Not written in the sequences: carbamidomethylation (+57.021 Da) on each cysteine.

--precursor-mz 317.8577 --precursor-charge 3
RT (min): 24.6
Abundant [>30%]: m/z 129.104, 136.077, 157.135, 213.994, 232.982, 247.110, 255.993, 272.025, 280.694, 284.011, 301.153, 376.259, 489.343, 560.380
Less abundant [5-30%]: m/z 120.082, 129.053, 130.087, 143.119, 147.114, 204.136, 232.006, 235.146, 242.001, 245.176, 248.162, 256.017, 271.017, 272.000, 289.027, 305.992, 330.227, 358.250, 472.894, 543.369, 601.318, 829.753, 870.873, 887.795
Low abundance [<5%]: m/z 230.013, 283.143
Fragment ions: [(147.11, "y1"), (248.16, "y2"), (376.26, "y3"), (489.34, "y4"), (245.18, "y4 2+"), (560.38, "y5"), (280.69, "y5 2+"), (330.23, "y6 2+"), (129.10, "y1-H2O"), (130.09, "y1-NH3"), (358.25, "y3-H2O"), (136.08, "Imm-Y")]
Possible sequences:
#1 EYVAIKTK, probability 0.99
PTMs: none; Theoretical neutral mass: 950.5437 Da; Error: +8.0 ppm; Intensity explained: 40%; Source protein: General transcription and DNA repair factor IIH helicase/translocase subunit XPB (ERCC3, P19447); Neutral mass: 950.551 Da; Order not fixed by the main ion series: E1-Y2

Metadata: The sample derives from Homo sapiens. Digestion protease: trypsin. For these spectra the fragmentation method was HCD.